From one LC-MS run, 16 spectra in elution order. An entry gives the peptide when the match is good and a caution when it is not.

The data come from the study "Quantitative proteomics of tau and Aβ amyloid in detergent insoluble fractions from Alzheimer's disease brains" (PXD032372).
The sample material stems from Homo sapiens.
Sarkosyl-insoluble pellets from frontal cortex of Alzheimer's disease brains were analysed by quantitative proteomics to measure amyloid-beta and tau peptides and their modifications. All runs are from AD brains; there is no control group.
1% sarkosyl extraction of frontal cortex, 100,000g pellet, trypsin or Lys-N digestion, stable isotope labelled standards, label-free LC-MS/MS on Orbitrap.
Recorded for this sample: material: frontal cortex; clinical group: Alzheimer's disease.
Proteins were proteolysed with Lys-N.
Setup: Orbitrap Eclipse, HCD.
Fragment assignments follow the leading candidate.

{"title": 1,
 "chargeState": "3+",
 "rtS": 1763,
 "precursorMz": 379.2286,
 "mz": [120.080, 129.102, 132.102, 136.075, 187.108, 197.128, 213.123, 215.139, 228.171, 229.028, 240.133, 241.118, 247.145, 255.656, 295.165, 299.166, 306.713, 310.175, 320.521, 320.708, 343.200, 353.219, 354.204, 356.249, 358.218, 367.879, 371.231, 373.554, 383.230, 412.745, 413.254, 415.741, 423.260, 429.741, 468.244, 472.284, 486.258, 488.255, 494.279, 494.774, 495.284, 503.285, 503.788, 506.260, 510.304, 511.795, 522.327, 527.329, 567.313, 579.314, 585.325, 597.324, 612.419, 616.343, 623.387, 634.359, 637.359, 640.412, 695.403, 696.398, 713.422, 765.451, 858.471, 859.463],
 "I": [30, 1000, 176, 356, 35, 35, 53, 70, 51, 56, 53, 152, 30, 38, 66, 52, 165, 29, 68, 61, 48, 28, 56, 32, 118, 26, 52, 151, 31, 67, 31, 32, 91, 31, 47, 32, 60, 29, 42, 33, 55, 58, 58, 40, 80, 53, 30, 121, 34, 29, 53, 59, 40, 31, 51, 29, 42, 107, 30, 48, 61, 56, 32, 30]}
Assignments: {"132.102": "y1+ +L", "295.165": "y2+ +Y", "423.260": "y3+ +K", "522.327": "y4+ +V", "637.359": "y5+ +D", "765.451": "y6+ +K", "383.230": "y6++", "371.231": "b3+ +KEI", "713.422": "b6+ +KDV", "310.175": "y5-H2O++", "495.284": "y8-H2O++", "240.133": "b2-H2O+", "241.118": "b2-NH3+", "353.219": "b3-H2O+", "354.204": "b3-NH3+", "597.324": "b5-NH3+", "299.166": "b5-NH3++", "695.403": "b6-H2O+", "696.398": "b6-NH3+", "412.745": "b7-NH3++", "494.279": "b8-NH3++", "373.554": "parent-NH3+++", "343.200": "internal KDV", "486.258": "internal EIKD", "506.260": "internal DVKY", "136.075": "imm Y"}
Potential peptides: {"KEIKDVKYL": "almost certain, 99%"}
Chemical formula: C53H90N12O15
Share of listed intensity explained: 40%
Bonds covered: 6 of 8

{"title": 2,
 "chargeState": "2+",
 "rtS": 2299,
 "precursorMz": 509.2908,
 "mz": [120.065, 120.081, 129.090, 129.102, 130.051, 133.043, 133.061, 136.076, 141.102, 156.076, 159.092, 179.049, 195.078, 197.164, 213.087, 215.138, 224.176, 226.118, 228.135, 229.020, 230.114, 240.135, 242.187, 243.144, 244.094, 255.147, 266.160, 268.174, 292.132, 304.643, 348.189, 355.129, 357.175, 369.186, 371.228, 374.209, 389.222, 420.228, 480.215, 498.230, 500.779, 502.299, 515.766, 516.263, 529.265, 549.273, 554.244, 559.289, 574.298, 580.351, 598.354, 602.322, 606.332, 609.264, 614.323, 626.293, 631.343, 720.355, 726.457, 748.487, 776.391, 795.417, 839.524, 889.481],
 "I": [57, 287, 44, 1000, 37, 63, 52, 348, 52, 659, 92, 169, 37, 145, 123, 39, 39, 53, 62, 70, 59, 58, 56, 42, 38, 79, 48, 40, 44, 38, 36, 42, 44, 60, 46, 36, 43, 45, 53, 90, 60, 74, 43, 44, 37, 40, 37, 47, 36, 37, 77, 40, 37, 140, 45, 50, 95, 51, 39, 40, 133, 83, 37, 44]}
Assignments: {"179.049": "y1+ +C[+57.0215]", "292.132": "y2+ +L", "420.228": "y3+ +K", "549.273": "y4+ +E", "776.391": "y6+ +NI", "889.481": "y7+ +L", "242.187": "b2+ +KL", "598.354": "b5+ +NIE", "726.457": "b6+ +K", "839.524": "b7+ +L", "224.176": "b2-H2O+", "580.351": "b5-H2O+", "500.779": "parent-NH3++", "133.043": "imm C(cam)"}
Potential peptides: {"KLNIEKLC[+57.0215]": "highly likely, 90%"}
Chemical formula: C44H80N12O13S
Share of listed intensity explained: 15%
Bonds covered: 6 of 7

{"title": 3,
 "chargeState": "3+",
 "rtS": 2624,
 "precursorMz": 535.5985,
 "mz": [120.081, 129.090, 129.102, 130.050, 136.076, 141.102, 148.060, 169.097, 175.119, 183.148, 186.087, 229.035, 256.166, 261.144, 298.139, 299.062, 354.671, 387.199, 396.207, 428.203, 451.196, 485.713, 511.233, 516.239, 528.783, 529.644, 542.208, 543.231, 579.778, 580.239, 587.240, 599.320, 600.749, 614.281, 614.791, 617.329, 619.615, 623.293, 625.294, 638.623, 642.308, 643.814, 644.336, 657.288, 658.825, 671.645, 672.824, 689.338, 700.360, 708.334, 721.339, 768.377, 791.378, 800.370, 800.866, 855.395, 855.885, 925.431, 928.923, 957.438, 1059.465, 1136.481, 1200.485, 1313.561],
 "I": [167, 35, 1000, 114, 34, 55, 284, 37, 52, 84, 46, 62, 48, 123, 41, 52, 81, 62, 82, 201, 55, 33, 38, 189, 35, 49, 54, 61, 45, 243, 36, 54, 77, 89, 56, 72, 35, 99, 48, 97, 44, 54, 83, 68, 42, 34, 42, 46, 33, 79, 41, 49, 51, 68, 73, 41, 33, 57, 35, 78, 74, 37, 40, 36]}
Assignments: {"148.060": "y1+ +E", "261.144": "y2+ +L", "129.102": "b2++ +KK", "579.778": "b10++", "623.293": "b11++ +S", "672.824": "b12++ +V", "130.050": "y1-H2O+", "614.281": "b11-H2O++", "298.139": "internal PAE", "542.208": "internal PAEED"}
Potential peptides: {"KKC[+57.0215]SLPAEEDSVLE": "highly likely, 90%"}
Chemical formula: C67H113N17O26S
Share of listed intensity explained: 35%
Bonds covered: 5 of 13
Another precursor seems to contribute: KVGGAEGTKLDDDFKEM[+15.9949]ER (4+), giving y1+ 175.119, y3+ 451.196, y4+ 580.239, b8+ 700.360, y5+ 708.334, y9+ 1200.485, y10+ 1313.561

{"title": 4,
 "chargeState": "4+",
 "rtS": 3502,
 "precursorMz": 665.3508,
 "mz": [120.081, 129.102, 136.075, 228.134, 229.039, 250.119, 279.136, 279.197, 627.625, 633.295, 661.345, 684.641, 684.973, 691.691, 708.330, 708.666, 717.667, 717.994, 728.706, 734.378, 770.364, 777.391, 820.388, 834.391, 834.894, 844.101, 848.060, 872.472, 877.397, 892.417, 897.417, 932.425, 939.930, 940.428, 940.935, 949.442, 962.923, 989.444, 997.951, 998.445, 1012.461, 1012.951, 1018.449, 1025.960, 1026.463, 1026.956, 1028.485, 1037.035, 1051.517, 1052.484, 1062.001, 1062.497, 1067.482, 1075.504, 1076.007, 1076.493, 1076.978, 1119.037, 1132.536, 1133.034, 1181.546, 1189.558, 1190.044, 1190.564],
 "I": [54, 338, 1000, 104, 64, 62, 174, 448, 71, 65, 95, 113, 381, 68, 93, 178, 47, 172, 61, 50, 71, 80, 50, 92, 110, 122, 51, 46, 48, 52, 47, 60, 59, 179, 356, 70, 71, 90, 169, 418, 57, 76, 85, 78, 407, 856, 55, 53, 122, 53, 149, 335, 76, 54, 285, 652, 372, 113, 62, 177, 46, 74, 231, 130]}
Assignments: {"279.197": "y4++", "1037.035": "y18++", "691.691": "y18+++", "734.378": "y19+++ +Q", "777.391": "y20+++ +E", "844.101": "y22+++ +SI"}
Potential peptides: {"KSIEQSIEQEEGLNRSSADLRIR": "highly likely, 90%"}
Chemical formula: C109H188N36O41
Share of listed intensity explained: 8%
Bonds covered: 5 of 22

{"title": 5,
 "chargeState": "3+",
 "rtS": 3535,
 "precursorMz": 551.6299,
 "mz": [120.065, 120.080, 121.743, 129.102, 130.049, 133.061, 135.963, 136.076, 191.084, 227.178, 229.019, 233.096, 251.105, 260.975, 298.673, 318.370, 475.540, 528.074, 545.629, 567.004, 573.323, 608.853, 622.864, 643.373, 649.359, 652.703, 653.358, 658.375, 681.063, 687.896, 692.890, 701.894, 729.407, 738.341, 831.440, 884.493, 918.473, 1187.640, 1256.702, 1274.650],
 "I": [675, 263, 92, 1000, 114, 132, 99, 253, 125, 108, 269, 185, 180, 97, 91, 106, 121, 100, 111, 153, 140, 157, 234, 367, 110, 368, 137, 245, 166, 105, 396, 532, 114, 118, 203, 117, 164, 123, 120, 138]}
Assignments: {"120.065": "y1+ +T", "251.105": "y2+ +M", "573.323": "b11++", "622.864": "b12++ +V", "658.375": "b13++ +A", "701.894": "b14++ +S", "233.096": "y2-H2O+", "692.890": "b14-H2O++", "545.629": "parent-H2O+++", "120.080": "imm F"}
Potential peptides: {"KSLGVGFATRQVASMT": "highly likely, 90%"}
Chemical formula: C71H121N21O22S
Share of listed intensity explained: 36%
Bonds covered: 5 of 15

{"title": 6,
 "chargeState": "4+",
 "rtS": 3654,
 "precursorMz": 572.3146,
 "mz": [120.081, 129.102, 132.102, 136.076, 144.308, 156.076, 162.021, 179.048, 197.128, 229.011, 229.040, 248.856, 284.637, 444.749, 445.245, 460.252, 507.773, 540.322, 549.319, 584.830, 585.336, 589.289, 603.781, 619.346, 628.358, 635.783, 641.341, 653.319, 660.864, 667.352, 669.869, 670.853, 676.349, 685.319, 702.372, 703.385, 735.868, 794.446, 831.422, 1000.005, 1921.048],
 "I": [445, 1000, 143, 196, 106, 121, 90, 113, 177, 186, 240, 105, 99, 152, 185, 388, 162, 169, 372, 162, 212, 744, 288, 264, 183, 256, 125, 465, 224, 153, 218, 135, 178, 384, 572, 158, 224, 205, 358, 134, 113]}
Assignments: {"460.252": "y4+", "589.289": "y5+ +E", "702.372": "y6+ +I", "831.422": "y7+ +E", "549.319": "b9++", "584.830": "b10++ +A", "628.358": "b11++ +S", "540.322": "b9-H2O++", "619.346": "b11-H2O++", "669.869": "b12-H2O++", "585.336": "b10++ 13C"}
Potential peptides: {"KIERTVQIEASTVEIEERGV": "highly likely, 90%"}
Chemical formula: C97H168N28O35
Share of listed intensity explained: 36%
Bonds covered: 7 of 19

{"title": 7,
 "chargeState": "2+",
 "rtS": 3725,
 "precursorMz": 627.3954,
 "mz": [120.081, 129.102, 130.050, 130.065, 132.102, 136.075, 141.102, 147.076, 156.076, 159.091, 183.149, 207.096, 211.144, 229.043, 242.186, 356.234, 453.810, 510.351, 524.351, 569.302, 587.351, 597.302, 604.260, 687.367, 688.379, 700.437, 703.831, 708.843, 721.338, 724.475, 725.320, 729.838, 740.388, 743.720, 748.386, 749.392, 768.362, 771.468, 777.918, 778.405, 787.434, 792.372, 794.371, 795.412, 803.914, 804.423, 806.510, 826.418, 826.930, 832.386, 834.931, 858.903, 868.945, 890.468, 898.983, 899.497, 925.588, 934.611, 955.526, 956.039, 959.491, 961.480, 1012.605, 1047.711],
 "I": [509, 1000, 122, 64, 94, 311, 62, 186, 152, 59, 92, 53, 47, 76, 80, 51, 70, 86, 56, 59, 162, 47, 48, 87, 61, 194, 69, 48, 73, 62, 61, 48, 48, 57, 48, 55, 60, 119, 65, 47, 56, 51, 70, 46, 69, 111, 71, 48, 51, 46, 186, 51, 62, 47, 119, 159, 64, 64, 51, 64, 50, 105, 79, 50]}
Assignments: {"207.096": "y2+ +ST", "1012.605": "y10+", "242.186": "b2+ +KL", "724.475": "b7+", "934.611": "b9+ +PI", "1047.711": "b10+ +L", "524.351": "b10++"}
Potential peptides: {"KLSPGKLPILST": "highly likely, 90%"}
Chemical formula: C58H104N14O16
Share of listed intensity explained: 7%
Bonds covered: 4 of 11
Another precursor seems to contribute: KFSAYIKNSRPEANEALERGLL (4+), giving y1+ 132.102, y5+ 587.351, b5+ 597.302, y6+ 700.437, y7+ 771.468

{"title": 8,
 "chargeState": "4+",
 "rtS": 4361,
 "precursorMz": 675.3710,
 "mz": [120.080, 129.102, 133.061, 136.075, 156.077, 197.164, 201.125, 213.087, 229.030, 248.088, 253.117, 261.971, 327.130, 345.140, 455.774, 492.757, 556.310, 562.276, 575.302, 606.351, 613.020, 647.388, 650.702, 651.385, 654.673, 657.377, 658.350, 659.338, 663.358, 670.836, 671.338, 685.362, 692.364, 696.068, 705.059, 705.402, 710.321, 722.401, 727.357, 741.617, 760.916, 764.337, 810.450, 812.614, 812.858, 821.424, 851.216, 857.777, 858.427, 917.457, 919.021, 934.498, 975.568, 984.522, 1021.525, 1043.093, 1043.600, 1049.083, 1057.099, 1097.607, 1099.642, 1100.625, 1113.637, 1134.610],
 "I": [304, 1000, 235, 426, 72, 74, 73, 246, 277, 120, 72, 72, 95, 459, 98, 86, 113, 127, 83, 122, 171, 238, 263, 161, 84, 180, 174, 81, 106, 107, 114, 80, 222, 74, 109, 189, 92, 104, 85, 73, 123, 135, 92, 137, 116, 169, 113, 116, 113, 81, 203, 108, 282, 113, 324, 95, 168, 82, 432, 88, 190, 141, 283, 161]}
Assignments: {"133.061": "y1+ +N", "248.088": "y2+ +D", "345.140": "y3+ +P", "556.310": "b9++", "919.021": "b15++", "613.020": "b15+++", "975.568": "b16++ +I", "650.702": "b16+++", "1057.099": "b17++ +Y", "705.059": "b17+++", "1113.637": "b18++ +I", "327.130": "y3-H2O+", "120.080": "b2-H2O++", "136.075": "imm Y"}
Potential peptides: {"KQLQRELSQVLTQRQIYIQPDN": "highly likely, 90%"}
Chemical formula: C117H196N36O37
Share of listed intensity explained: 33%
Bonds covered: 8 of 21

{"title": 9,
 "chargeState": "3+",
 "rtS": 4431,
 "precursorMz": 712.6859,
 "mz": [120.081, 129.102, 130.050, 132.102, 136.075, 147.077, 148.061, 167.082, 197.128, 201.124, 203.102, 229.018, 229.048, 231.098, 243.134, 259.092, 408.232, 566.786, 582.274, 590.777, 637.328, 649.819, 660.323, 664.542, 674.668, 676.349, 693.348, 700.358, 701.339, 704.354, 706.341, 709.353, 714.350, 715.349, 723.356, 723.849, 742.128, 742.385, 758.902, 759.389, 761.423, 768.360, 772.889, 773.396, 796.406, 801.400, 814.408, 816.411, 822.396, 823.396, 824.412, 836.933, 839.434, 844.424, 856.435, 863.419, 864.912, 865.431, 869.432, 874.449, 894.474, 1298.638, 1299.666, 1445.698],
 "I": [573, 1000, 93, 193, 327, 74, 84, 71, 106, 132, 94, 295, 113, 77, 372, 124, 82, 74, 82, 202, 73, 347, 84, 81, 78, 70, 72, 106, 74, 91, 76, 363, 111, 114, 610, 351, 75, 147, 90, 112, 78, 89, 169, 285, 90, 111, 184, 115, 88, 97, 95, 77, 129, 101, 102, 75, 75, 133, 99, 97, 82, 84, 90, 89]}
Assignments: {"132.102": "y1+ +L", "1298.638": "b12+", "649.819": "b12++", "1445.698": "b13+ +F", "723.356": "b13++", "772.889": "b14++ +V", "243.134": "y2-H2O+", "714.350": "b13-H2O++", "814.408": "b15-H2O++", "865.431": "b16-NH3++", "120.081": "imm F", "773.396": "b14++ 13C"}
Potential peptides: {"KIVDRIDNDGDGFVTTEEL": "about even, 60%"}

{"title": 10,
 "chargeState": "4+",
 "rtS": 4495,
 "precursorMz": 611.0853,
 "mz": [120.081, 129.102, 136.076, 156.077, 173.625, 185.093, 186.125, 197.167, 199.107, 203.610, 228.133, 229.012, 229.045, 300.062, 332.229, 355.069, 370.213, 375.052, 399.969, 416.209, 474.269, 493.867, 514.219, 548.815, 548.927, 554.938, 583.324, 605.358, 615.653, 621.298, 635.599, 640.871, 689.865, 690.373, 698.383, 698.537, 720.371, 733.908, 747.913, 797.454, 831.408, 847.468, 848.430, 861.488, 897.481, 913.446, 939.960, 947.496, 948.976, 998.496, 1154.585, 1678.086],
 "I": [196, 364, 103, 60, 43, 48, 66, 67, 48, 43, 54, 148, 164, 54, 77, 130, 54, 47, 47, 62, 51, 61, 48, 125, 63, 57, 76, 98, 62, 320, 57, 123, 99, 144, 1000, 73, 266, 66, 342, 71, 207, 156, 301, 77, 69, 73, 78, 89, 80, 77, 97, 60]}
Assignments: {"332.229": "y3+ +GKK", "621.298": "y5+ +C[+57.0215]E", "720.371": "y6+ +V", "848.430": "y7+ +Q", "947.496": "y8+ +V", "548.815": "b9++", "605.358": "b10++ +L", "640.871": "b11++ +A", "698.383": "b12++ +D", "747.913": "b13++ +V", "797.454": "b14++ +V", "861.488": "b15++ +Q", "129.102": "y1-H2O+", "831.408": "y7-NH3+", "416.209": "y7-NH3++", "689.865": "b12-NH3++", "186.125": "internal GK", "228.133": "internal VQ", "690.373": "b12-NH3++ 13C"}
Potential peptides: {"KLLQDVRQDLADVVQVC[+57.0215]EGKK": "highly likely, 90%"}
Chemical formula: C104H181N31O34S
Share of listed intensity explained: 60%
Bonds covered: 9 of 20

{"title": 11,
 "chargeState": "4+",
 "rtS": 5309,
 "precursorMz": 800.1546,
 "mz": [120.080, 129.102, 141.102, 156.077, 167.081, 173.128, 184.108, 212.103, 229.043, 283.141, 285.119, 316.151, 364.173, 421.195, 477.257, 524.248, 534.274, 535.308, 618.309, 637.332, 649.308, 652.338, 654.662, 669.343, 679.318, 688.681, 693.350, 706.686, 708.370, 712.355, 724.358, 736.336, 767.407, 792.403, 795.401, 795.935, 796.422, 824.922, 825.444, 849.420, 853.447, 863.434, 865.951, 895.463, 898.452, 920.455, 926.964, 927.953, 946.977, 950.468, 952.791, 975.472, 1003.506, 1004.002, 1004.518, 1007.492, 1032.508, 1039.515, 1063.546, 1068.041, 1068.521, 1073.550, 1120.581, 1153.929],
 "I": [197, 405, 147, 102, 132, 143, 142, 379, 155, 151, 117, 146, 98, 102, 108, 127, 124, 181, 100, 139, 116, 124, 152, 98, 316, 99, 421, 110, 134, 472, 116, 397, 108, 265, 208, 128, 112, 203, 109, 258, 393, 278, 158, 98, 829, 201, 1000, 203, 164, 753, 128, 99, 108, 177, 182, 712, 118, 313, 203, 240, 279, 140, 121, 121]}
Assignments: {"708.370": "y6+", "1007.492": "y9+ +ADL", "1120.581": "y10+ +L", "865.951": "y15++", "1032.508": "y18++ +DMS", "688.681": "y18+++", "849.420": "b7+", "1039.515": "b18++", "693.350": "b18+++"}
Potential peptides: {"KM[+15.9949]VIDM[+15.9949]VLATDMSKHMTLLADLKTMVET": "about even, 55%"}

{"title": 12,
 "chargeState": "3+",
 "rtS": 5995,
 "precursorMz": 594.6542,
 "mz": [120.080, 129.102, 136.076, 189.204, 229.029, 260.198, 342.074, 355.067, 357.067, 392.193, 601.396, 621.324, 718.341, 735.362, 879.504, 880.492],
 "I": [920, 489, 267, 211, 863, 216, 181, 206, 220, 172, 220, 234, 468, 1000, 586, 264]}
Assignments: {"260.198": "y2+ +LK", "601.396": "y5+ +LLD", "879.504": "y7+ +FM", "621.324": "b5+", "735.362": "b6+ +N", "129.102": "y1-H2O+", "718.341": "b6-NH3+", "120.080": "imm F", "136.076": "imm Y"}
Potential peptides: {"KSYLENPAFMLLDLK": "highly likely, 90%"}
Chemical formula: C83H132N18O23S
Share of listed intensity explained: 68%
Bonds covered: 5 of 14

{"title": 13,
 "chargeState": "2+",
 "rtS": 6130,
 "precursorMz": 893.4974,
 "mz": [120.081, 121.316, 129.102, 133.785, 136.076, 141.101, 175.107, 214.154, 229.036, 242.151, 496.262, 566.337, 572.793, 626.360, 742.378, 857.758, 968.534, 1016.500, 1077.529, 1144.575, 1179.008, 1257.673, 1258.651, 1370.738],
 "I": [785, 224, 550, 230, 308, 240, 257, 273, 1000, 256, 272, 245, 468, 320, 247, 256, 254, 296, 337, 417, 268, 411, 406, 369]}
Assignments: {"175.107": "y2+ +GV", "626.360": "b6+", "1016.500": "b9+ +FEN", "1144.575": "b10+ +Q", "572.793": "b10++", "1257.673": "b11+ +L", "1370.738": "b12+ +L", "120.081": "imm F"}
Potential peptides: {"KNNGVLFENQLLQIGV": "highly likely, 90%"}
Chemical formula: C80H132N22O24
Share of listed intensity explained: 38%
Bonds covered: 6 of 15

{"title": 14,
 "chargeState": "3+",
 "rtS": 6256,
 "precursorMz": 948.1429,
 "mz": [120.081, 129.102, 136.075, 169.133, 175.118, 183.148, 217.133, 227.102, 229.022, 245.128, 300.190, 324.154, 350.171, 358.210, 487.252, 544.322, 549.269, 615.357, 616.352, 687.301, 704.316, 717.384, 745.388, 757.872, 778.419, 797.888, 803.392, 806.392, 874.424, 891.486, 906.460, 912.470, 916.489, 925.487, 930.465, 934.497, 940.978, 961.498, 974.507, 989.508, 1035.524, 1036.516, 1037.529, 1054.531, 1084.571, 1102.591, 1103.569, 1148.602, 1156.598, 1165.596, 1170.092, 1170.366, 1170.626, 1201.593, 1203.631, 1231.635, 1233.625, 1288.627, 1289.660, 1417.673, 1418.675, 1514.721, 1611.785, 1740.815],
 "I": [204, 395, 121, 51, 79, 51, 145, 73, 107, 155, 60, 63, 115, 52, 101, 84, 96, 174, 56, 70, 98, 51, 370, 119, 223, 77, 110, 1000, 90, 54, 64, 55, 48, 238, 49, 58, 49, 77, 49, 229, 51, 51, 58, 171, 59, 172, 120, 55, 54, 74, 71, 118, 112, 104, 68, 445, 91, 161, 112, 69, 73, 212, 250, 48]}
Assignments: {"175.118": "y1+ +R", "544.322": "y4+ +QQL", "615.357": "y5+ +A", "778.419": "y6+ +Y", "925.487": "y7+ +F", "1054.531": "y8+ +E", "1201.593": "y9+ +F", "1288.627": "y10+ +S", "1417.673": "y11+ +E", "1514.721": "y12+ +P", "757.872": "y12++", "1611.785": "y13+ +P", "806.392": "y13++", "1740.815": "y14+ +E", "549.269": "b5+", "745.388": "b7+ +PV", "989.508": "b9+ +PF", "1102.591": "b10+ +I", "1231.635": "b11+ +E", "1036.516": "y8-H2O+", "797.888": "y13-NH3++", "1084.571": "b10-H2O+", "217.133": "internal PF-CO", "227.102": "internal EP", "245.128": "internal PF", "324.154": "internal EPP", "358.210": "internal PFI", "487.252": "internal PFIE", "687.301": "internal PPESFE", "120.081": "imm F", "136.075": "imm Y", "1418.675": "y11+ 13C"}
Potential peptides: {"KYAGEPVPFIEPPESFEFYAQQLR": "almost certain, 99%"}
Chemical formula: C135H192N30O38
Share of listed intensity explained: 67%
Bonds covered: 15 of 23

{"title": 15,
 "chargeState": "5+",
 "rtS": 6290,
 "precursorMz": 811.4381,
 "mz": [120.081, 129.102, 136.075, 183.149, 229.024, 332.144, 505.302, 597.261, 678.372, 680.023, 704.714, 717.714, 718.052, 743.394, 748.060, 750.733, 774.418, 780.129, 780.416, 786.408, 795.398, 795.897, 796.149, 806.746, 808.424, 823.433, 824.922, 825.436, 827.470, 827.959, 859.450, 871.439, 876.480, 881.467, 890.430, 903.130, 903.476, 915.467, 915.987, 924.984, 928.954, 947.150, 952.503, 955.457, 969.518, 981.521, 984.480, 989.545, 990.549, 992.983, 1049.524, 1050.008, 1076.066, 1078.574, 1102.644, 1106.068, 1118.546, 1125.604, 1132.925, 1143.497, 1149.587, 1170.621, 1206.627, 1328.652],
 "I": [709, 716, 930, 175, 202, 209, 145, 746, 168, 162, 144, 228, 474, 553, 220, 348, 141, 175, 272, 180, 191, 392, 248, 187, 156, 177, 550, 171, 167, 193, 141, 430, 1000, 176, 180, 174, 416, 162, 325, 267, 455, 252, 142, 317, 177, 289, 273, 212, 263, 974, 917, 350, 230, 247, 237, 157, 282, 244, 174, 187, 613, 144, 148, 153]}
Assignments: {"678.372": "y6+", "876.480": "y8+ +PT", "1102.644": "y10+ +LI", "597.261": "b5+", "680.023": "b18+++", "1076.066": "b19++ +L", "717.714": "b19+++", "1125.604": "b20++ +V", "750.733": "b20+++", "903.130": "b24+++", "129.102": "y1-H2O+", "859.450": "y8-NH3+", "120.081": "imm F", "136.075": "imm Y", "718.052": "b19+++ 13C"}
Potential peptides: {"KSHEDPRVVAAVRESVNYLVSQQNMLLIPTSFSPLK": "about even, 60%"}

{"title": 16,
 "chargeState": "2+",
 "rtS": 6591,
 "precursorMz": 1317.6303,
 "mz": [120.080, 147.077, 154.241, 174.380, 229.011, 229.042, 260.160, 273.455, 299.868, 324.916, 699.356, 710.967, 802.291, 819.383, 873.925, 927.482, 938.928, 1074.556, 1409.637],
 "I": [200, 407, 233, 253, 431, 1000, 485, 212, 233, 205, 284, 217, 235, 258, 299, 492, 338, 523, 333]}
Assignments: {"147.077": "y1+ +Q", "260.160": "y2+ +I", "699.356": "b7+", "927.482": "b9+ +DL", "1074.556": "b10+ +F", "1409.637": "b13+ +YGD", "120.080": "imm F"}
Potential peptides: {"KASDSPIDLFYGDFFGDISEAVIQ": "highly likely, 90%"}
Chemical formula: C121H176N26O40
Share of listed intensity explained: 41%
Bonds covered: 6 of 23